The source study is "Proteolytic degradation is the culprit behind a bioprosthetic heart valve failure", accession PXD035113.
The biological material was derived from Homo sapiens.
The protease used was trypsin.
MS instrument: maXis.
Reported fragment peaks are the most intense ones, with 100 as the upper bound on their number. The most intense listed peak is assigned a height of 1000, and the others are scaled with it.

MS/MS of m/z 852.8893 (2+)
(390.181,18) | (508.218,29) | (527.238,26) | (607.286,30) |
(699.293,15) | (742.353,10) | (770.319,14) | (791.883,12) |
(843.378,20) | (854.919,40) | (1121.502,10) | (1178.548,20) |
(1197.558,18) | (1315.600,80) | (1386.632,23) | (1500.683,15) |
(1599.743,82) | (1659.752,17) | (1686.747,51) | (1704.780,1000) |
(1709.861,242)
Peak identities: 390.181 (b3); 508.218 (y4); 527.238 (b4); 607.286 (y5); 699.293 (b6); 770.319 (b7); 1178.548 (y11); 1197.558 (b11); 1315.600 (y12); 1386.632 (y13); 1500.683 (y14); 1704.780 (precursor)
Assignment: (cam)-FNAHGDANTIVC(cam)NSK
Reliability: 85%
Modifications: carbamidomethylation on the N-terminus and carbamidomethylation on C12
Chemical formula: C70H109N23O25S
Precursor error: -2.7 ppm
Share of listed intensity explained: 73%
Backbone bonds with an ion: 8 of 14
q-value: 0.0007
Organism: Homo sapiens
Precursor neutral mass: 1703.764 Da
Order not fixed by the main ion series: G5-D6, N8-I10, C12-K15